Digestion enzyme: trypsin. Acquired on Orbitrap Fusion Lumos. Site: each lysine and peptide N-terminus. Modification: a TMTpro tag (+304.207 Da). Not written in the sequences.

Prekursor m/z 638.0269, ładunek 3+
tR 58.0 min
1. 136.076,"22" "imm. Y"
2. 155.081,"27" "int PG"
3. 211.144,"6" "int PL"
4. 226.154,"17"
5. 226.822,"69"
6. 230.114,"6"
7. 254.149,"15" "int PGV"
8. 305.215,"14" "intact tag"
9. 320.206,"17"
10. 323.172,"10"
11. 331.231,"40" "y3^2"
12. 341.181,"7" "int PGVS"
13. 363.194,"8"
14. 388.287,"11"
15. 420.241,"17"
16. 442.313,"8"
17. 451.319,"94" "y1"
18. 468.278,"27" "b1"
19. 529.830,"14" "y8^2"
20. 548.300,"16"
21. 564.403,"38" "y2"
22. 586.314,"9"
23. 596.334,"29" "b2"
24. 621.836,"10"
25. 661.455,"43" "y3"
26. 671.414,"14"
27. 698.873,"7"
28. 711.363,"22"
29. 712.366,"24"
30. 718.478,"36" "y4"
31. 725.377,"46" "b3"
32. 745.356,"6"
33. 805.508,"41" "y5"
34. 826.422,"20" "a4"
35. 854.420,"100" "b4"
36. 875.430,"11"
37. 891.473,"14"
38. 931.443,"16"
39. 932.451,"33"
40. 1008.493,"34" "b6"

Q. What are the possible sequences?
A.
#1 YQEEPGVSGPLK	99%